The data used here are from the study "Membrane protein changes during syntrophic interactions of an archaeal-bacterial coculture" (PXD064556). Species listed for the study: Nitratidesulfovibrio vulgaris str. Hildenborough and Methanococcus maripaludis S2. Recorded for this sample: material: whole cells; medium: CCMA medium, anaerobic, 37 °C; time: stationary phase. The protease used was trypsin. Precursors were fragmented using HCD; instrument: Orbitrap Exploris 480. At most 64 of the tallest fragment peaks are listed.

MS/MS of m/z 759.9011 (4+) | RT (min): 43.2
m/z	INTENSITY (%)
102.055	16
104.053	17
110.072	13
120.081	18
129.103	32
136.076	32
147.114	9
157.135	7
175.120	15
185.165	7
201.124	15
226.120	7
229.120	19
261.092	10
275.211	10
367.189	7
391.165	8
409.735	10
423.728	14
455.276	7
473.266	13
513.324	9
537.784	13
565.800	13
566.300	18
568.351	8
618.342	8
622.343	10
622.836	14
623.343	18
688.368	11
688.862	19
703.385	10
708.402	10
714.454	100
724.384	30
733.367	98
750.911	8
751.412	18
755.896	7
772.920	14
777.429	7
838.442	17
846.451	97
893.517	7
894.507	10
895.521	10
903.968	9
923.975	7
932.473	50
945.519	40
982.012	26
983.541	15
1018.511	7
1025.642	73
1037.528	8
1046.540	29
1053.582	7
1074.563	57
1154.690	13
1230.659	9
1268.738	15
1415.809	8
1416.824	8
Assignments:
714.454: y6+
733.367: b6+
846.451: b7+
1025.642: y9+
1074.563: b9+
932.473: y16++
945.519: b8+
136.076: Y immonium
129.103: y1-H2O+
1046.540: y18++
982.012: y17++
229.120: int DI
120.081: F immonium
838.442: y14++
104.053: M immonium
102.055: E immonium
1268.738: y11+
201.124: int DI-CO
772.920: y13++
423.728: b7++
473.266: b8++
1154.690: y10+
537.784: b9++
708.402: y12++
275.211: y2+
261.092: int ME
513.324: y9++
147.114: y1+
903.968: y15++
1230.659: b11+
568.351: int PQTIK
391.165: int EFN
1416.824: y12+ M+1
1037.528: y18-H2O++
1415.809: y12+
618.342: b5+
367.189: b6++
923.975: y16-NH3++
226.120: int PQ
455.276: b4+
Best hit: ARNIYDIVEVGMMEFNEPTIPQTIKK (confidence 99%)
Theoretical neutral mass: 3035.5460 Da
Intensity explained: 77%
Cleavages seen: 17 of 25
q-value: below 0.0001
Protein match: Sirohydrochlorin cobaltochelatase (cbiX, P61819)
Position in protein: 29-54
Precursor neutral mass: 3035.575 Da
Order not fixed by the main ion series: A1-I4, P18-I20, P21-I24